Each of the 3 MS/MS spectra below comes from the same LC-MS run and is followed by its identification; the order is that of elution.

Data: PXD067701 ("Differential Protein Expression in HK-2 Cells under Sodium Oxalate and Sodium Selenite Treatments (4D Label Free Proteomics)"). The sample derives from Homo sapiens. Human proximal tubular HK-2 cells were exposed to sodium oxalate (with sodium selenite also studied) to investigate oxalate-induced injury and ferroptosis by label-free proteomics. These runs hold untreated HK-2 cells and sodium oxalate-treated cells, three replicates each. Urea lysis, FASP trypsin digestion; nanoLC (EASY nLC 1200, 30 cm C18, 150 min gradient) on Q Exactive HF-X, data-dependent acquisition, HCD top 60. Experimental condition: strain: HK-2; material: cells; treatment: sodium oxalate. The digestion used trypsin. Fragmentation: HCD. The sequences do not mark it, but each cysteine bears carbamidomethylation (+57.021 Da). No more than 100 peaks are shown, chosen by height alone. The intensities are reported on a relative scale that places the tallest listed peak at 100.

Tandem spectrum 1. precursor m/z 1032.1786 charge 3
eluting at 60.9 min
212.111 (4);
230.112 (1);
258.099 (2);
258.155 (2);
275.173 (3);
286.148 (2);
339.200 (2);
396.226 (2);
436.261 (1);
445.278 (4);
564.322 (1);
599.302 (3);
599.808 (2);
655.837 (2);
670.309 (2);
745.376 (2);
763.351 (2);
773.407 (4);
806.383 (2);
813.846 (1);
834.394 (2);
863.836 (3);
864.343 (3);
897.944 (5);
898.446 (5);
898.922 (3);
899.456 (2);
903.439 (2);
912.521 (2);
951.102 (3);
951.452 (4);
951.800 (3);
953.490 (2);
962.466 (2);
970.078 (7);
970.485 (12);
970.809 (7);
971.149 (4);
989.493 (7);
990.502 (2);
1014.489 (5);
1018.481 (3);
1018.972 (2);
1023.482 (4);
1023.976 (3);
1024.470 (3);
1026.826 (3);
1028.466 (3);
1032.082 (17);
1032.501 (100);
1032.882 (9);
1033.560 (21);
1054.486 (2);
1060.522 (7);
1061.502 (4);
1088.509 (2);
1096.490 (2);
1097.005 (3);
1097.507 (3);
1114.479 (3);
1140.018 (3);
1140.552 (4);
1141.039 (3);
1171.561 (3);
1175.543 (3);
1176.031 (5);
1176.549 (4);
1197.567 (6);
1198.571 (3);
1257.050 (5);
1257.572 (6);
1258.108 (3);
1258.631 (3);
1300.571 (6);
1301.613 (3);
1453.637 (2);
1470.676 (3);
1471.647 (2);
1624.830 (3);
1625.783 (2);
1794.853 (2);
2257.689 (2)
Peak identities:
| m/z | ion |
|---|---|
| 275.173 | y2 +QK |
| 445.278 | y4 +GL |
| 773.407 | y7 +AQE |
| 989.493 | y9 +SE |
| 1060.522 | y10 +A |
| 1197.567 | y11 +H |
| 599.302 | y11^2 |
| 655.837 | y12^2 +L |
| 1470.676 | y13 +C |
| 1794.853 | y16 +PQV |
| 897.944 | y16^2 |
| 962.466 | y17^2 +E |
| 1096.490 | y19^2 +HM |
| 1140.018 | y20^2 +S |
| 1175.543 | y21^2 +A |
| 1257.050 | y22^2 +Y |
| 745.376 | b7 |
| 903.439 | b9 +AS |
| 1171.561 | b11 +HM |
| 1300.571 | b12 +E |
| 763.351 | b14^2 +PQ |
| 1097.005 | b20^2 |
| 1453.637 | y13-NH3 |
| 436.261 | b5-H2O |
| 564.322 | b6-H2O |
| 1023.482 | b10-NH3 |
| 1088.509 | b20-NH3^2 |
| 339.200 | int(PLQ) |
| 599.808 | y11^2 M+1 |
| 898.446 | y16^2 M+1 |
| 990.502 | y9 M+1 |
| 1097.507 | b20^2 M+1 |
| 1198.571 | y11 M+1 |
Leading candidate: SVGPLQYASHMEPQVCLHASEAQEGLQK
Confidence in the match: 99%
Modified residues: only the fixed ones
Intensity explained: 26%
Order taken from the database: S1-Q6, H10-M11, P13-Q14, A22-E24, G25-L26, Q27-K28

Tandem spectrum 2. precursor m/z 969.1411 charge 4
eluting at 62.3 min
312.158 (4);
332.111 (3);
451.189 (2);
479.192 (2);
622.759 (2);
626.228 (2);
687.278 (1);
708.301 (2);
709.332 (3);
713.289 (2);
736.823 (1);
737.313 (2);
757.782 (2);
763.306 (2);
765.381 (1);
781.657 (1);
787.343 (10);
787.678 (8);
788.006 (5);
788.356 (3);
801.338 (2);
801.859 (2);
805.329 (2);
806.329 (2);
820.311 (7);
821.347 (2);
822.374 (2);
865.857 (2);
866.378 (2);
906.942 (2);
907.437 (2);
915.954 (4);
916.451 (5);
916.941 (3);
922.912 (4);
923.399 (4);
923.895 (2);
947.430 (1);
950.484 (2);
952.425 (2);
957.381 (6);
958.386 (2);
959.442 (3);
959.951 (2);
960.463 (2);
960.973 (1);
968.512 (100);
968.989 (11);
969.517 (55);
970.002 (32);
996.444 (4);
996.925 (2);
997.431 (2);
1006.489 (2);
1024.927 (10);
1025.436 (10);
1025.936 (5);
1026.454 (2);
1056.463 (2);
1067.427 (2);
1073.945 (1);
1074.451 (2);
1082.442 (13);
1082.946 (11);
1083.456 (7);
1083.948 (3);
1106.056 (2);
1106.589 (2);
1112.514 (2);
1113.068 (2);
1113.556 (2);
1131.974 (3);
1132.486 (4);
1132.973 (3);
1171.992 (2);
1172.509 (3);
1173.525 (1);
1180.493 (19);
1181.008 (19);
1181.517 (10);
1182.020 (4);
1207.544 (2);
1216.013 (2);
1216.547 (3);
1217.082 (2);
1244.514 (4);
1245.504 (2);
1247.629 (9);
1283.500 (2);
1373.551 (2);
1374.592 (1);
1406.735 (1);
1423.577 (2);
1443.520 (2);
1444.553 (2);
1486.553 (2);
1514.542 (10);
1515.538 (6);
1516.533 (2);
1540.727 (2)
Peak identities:
| m/z | ion |
|---|---|
| 626.228 | y4 |
| 820.311 | y6 +GH |
| 957.381 | y7 +H |
| 479.192 | y7^2 |
| 1244.514 | y10 +GMV |
| 622.759 | y10^2 |
| 1373.551 | y11 +E |
| 687.278 | y11^2 |
| 801.338 | y13^2 +EV |
| 865.857 | y14^2 +E |
| 1024.927 | y17^2 +GFN |
| 1082.442 | y18^2 +D |
| 1131.974 | y19^2 +V |
| 1180.493 | y20^2 +P |
| 787.343 | y20^3 |
| 1216.013 | y21^2 +A |
| 1514.542 | b13 |
| 757.782 | b13^2 |
| 1171.992 | y20-NH3^2 |
| 1486.553 | a13 |
| 312.158 | int(PVD) |
| 787.678 | y20^3 M+1 |
| 788.006 | y20^3 M+2 |
| 958.386 | y7 M+1 |
| 1025.436 | y17^2 M+1 |
| 1025.936 | y17^2 M+2 |
| 1082.946 | y18^2 M+1 |
| 1083.456 | y18^2 M+2 |
| 1083.948 | y18^2 M+3 |
| 1515.538 | b13 M+1 |
| 1516.533 | b13 M+2 |
Leading candidate: GNCFCYGHASECAPVDGFNEEVEGMVHGHCMCR
Confidence in the match: 90%
Modified residues: only the fixed ones
Intensity explained: 31%
Order taken from the database: G1-C12, G17-N19, E21-V22, G24-V26, G28-H29, C30-R33

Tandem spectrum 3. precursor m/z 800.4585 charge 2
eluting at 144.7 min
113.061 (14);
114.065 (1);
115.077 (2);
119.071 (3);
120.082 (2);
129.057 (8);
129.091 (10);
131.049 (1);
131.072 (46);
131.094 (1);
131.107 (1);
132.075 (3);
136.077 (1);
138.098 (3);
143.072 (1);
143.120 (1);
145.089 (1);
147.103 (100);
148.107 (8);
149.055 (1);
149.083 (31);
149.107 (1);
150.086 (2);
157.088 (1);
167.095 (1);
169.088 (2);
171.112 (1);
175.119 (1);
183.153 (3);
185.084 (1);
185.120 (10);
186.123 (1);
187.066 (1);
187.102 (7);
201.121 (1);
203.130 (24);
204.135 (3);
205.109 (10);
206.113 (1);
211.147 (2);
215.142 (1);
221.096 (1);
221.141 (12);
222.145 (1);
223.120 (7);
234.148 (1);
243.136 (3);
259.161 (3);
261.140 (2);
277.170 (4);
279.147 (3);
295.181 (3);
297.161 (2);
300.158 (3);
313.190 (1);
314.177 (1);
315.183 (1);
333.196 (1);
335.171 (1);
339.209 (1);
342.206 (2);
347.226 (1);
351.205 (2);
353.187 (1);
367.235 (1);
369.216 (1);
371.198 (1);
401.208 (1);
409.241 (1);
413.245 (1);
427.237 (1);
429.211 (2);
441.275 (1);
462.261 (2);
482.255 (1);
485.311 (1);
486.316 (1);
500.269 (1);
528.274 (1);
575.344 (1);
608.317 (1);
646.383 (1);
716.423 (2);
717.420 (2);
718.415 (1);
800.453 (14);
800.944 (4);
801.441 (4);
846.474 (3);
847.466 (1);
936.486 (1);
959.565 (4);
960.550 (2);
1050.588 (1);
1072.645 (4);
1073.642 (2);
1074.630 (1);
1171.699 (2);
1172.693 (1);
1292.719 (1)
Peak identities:
| m/z | ion |
|---|---|
| 234.148 | y2 +SK |
| 347.226 | y3 +L |
| 462.261 | y4 +D |
| 575.344 | y5 +I |
| 646.383 | y6 +A |
| 717.420 | y7 +A |
| 846.474 | y8 +E |
| 959.565 | y9 +L |
| 1072.645 | y10 +L |
| 1171.699 | y11 +V |
| 300.158 | b3 +GEL |
| 528.274 | b5 +EV |
| 800.453 | precursor^2 |
| 1073.642 | y10 M+1 |
| 1172.693 | y11 M+1 |
Leading candidate: GELEVLLEAAIDLSK
Confidence in the match: 90%
Modified residues: none
Intensity explained: 10%
Order taken from the database: G1-L3, S14-K15